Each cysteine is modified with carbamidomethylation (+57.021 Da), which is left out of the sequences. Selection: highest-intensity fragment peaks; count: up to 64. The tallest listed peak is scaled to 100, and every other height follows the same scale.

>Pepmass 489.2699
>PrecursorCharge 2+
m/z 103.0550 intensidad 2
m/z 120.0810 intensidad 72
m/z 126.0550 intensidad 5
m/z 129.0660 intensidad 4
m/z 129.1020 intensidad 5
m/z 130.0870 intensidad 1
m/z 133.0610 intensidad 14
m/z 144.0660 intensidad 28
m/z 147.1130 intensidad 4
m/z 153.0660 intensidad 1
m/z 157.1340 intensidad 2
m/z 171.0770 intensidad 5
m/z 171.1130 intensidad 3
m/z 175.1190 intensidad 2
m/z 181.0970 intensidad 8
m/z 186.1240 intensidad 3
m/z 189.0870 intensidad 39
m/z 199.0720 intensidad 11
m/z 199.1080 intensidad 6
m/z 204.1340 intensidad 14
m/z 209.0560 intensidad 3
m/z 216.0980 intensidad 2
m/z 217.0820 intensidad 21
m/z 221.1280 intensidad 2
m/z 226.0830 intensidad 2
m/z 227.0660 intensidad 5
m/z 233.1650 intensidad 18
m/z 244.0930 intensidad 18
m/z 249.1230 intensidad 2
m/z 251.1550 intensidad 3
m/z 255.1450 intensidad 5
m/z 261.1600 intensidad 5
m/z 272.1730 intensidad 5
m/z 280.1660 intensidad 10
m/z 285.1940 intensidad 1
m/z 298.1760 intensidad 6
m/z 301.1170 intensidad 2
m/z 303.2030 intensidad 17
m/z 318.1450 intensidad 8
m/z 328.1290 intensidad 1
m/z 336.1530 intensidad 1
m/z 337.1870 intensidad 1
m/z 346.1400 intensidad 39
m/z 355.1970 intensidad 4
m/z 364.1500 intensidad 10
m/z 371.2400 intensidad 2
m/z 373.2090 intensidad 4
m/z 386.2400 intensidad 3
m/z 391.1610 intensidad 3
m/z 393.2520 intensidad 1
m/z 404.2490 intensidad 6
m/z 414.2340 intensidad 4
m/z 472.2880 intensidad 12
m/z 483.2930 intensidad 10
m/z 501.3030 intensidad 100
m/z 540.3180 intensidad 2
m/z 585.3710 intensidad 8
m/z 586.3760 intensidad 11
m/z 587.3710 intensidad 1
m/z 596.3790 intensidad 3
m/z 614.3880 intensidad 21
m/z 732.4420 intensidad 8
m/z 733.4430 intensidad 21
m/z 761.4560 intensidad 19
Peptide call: DTFIPTVGK - almost certain
PTMs: none | Chemical formula: C45H72N10O14 | Monoisotopic mass: 976.5229 Da | Error: +2.4 ppm | Intensity explained: 71% | Cleavages seen: 7 of 8 | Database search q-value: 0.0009 | From protein: Malate dehydrogenase 1 (mdh1, Q2T7J2) | Protein's organism: Burkholderia thailandensis | Residues the ladder does not order: D1-T2
Peaks accounted for: imm(F) = 120.0810; y1-H2O = 129.1020; y1-NH3 = 130.0870; y1 = 147.1130; internal-PT-CO = 171.1130; internal-PT-H2O = 181.0970; y2-H2O = 186.1240; a2 = 189.0870; b2-H2O = 199.0720; internal-PT = 199.1080; y2 = 204.1340; b2 = 217.0820; internal-TF-CO = 221.1280; internal-FI-CO = 233.1650; internal-TF = 249.1230; y5++ = 251.1550; internal-FI = 261.1600; internal-PTV-H2O = 280.1660; y3-H2O = 285.1940; internal-PTV = 298.1760; y3 = 303.2030; a3 = 336.1530; b3-H2O = 346.1400; internal-PTVG = 355.1970; b3 = 364.1500; y4-H2O = 386.2400; y4 = 404.2490; y5-H2O = 483.2930; y5 = 501.3030; y6-H2O = 596.3790; y6 = 614.3880; y7 = 761.4560

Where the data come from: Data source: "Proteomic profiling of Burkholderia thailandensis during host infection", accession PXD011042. The study covers Homo sapiens and Burkholderia thailandensis. Sample details: extract: total lysate (input); fraction: gel band 9. Proteins were subjected to digestion with trypsin. The measurements were made on Q Exactive.